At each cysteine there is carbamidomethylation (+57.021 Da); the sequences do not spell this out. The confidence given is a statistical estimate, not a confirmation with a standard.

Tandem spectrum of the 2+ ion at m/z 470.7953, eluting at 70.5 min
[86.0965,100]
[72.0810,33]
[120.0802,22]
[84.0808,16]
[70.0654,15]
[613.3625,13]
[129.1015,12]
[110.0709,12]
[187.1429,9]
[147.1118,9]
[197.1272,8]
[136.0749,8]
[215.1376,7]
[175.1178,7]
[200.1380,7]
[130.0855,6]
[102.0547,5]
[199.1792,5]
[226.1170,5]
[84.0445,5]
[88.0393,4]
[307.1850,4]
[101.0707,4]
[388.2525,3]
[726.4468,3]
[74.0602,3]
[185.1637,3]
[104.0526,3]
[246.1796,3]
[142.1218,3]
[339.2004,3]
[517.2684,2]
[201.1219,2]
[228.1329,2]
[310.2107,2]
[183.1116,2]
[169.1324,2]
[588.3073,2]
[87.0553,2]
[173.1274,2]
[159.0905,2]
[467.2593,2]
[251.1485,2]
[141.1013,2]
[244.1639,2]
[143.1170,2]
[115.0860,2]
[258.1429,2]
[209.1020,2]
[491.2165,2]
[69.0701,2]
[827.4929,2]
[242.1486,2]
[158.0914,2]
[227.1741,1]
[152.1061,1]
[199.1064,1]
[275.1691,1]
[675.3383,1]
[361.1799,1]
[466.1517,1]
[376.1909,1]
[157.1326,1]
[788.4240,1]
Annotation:
86.0965 imm(L/I)
84.0808 imm(K-17)
70.0654 imm(P)
613.3625 y5
129.1015 y1-18
187.1429 a2
147.1118 y1
197.1272 b2-18
215.1376 b2
130.0855 y1-17
226.1170 int PQ
84.0445 imm(Q-17)
307.1850 y5^2
101.0707 imm(Q)
388.2525 y3
726.4468 y6
74.0602 imm(T)
339.2004 int LPQ
310.2107 b3-18
467.2593 int PQLQ
258.1429 y2-17
827.4929 y7
242.1486 int QL
275.1691 y2
Proposed peptide: LTLPQLQK
P(correct): 0.99
Other possibilities: none close
Mods: none; Formula: C43H77N11O12; Monoisotopic mass: 939.5753 Da; Intensity explained: 60%; Backbone bonds with an ion: 6 of 7; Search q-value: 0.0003; From protein: Nuclear pore complex protein Nup93 (NUP93, A0A671V5B0); Protein positions: 436-443; Protein's organism: Sparus aurata; Observed mass: 939.576 Da

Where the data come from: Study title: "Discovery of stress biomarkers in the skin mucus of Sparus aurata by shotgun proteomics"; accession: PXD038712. Material from Sparus aurata was analysed. Recorded for this sample: material: skin mucus; treatment: hypoxia. The peptides come from proteins digested with trypsin. The instrument was Q Exactive.